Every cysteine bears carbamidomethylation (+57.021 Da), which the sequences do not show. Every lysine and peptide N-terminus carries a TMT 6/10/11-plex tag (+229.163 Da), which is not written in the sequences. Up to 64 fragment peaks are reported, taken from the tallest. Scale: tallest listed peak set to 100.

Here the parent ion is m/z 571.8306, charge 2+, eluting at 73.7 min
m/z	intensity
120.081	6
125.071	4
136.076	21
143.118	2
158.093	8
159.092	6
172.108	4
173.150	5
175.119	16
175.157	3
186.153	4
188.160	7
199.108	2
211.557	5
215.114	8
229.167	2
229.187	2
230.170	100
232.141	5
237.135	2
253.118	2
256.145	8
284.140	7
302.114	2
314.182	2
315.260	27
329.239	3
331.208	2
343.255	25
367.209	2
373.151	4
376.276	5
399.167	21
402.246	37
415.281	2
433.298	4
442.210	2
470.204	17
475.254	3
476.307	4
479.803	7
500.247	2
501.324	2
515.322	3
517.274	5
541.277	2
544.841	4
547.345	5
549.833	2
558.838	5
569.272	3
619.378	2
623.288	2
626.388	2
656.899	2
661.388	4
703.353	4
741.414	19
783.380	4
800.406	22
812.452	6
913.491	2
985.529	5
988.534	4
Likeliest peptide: LPWDAVGR (prob. 0.99)
Precursor mass error: +1.7 ppm
Bond coverage: 7 of 7
From protein: Hydroxymethylglutaryl-CoA synthase, mitochondrial (Hmgcs2, P54869)
Taxon: Mus musculus
Annotated peaks: 158.093 [y1-NH3]; 159.092 [imm. W]; 175.119 [y1]; 215.114 [y2-NH3]; 230.170 [tag ion]; 232.141 [y2]; 314.182 [y3-NH3]; 315.260 [a1]; 331.208 [y3]; 343.255 [b1]; 373.151 [WDA internal]; 399.167 [PWD internal]; 402.246 [y4]; 470.204 [PWDA internal]; 500.247 [y5-NH3]; 517.274 [y5]; 569.272 [PWDAV internal]; 626.388 [b3]; 703.353 [y6]; 741.414 [b4]; 783.380 [y7-NH3]; 800.406 [y7]; 812.452 [b5]

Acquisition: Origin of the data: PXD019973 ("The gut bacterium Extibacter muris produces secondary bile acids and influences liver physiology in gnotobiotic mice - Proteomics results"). The sample is from Mus musculus. Recorded for this sample: material: liver. Proteins were digested with trypsin. The measurements were made on Q Exactive HF.